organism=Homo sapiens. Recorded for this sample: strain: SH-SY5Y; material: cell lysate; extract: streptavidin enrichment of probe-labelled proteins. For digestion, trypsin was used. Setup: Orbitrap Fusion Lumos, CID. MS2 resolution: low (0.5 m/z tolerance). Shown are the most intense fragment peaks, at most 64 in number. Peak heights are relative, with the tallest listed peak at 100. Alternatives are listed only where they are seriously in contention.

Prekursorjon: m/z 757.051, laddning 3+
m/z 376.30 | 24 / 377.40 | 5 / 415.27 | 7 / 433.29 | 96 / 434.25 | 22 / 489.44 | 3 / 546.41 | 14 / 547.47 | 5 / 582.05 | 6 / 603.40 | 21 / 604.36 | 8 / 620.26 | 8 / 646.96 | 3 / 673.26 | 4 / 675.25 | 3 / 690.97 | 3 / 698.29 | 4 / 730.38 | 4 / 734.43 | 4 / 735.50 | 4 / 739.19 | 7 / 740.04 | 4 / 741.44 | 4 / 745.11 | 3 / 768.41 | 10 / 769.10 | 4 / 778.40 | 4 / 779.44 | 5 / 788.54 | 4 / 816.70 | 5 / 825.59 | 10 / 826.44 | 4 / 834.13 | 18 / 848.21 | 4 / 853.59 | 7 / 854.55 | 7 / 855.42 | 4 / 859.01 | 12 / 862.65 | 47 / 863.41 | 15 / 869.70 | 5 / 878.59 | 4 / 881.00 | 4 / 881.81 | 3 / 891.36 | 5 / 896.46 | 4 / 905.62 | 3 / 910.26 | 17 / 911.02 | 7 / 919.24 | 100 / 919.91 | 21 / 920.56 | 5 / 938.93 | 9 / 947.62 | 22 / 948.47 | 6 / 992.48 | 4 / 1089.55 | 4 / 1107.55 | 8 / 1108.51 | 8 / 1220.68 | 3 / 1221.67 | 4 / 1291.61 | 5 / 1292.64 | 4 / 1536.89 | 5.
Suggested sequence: FSWAQGTDTILADEMGLGK(tmt) - 99%
Molecular formula: C98[13C]4H158N23[15N]O32S; Theoretical neutral mass: 2268.1299 Da; Matched intensity: 69%; Order not shown by the fragments: F1-Q5, G6-T7, D8-I10, D13-E14
Peak annotations:
y1	376.30
y2	433.29
y3	546.41
y4	603.40
y5	734.43
y9 2+	582.05
y14 2+	825.59
b5	620.26
b7	778.40
b10	1107.55
b11	1220.68
b12	1291.61
b14 2+	768.41
b15 2+	834.13
b16 2+	862.65
b17 2+	919.24
b18 2+	947.62
y2-H2O	415.27
b10-H2O	1089.55
b17-H2O 2+	910.26
y1 isotope	377.40
y2 isotope	434.25
y3 isotope	547.47
y4 isotope	604.36
b12 isotope	1292.64